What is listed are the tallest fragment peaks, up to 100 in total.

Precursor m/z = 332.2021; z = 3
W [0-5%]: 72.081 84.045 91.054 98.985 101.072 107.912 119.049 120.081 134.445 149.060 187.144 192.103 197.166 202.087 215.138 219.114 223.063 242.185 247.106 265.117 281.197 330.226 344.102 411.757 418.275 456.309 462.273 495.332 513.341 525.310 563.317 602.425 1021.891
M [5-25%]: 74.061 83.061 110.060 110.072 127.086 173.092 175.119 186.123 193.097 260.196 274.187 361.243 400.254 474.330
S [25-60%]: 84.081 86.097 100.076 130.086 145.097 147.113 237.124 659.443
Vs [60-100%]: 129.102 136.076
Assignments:
m/z 147.113: y1+ +K
m/z 74.061: y1++
m/z 260.196: y2+ +L
m/z 361.243: y3+ +T
m/z 474.330: y4+ +L
m/z 602.425: y5+ +K
m/z 659.443: y6+ +G
m/z 330.226: y6++
m/z 411.757: y7++ +Y
m/z 173.092: b2+ +AT
m/z 129.102: y1-H2O+
m/z 130.086: y1-NH3+
m/z 242.185: y2-H2O+
m/z 145.097: a2+
m/z 186.123: int(GK)
m/z 187.144: int(LT-CO)
m/z 215.138: int(LT)
m/z 237.124: int(TY-CO)
m/z 247.106: int(TY-H2O)
m/z 265.117: int(TY)
m/z 400.254: int(GKLT)
m/z 462.273: int(YGKL)
m/z 84.081: imm K-NH3
m/z 86.097: imm L/I
m/z 136.076: imm Y
Possible identities:
1) ATYGKLTLK (firm)
PTMs: none | Elemental formula: C46H79N11O13 | Calculated mass: 993.5859 Da | Explained intensity: 75% | Backbone bonds with an ion: 7 of 8 | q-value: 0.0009 | Protein match: Green fluorescent protein (GFP, P42212) | Species: Aequorea victoria | Neutral mass: 993.584 Da

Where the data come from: Sample from Verticillium dahliae JR2. Mycelium grown 5 days in potato dextrose medium; protein extraction, GFP-Trap agarose pull-down, chloroform-methanol extraction, trypsin digest with RapiGest, StageTip cleanup; nanoLC-MS/MS on Q Exactive HF (HCD), MaxQuant/Perseus label-free analysis. Recorded for this sample: strain: JR2; material: mycelium; medium: potato dextrose medium; time: 5 days growth; extract: GFP-Trap pull-down eluate. Digestion protease: trypsin. Mass spectrometer used: Q Exactive HF. Processing: isotope clusters collapsed and converted to charge 1; other peaks left as measured.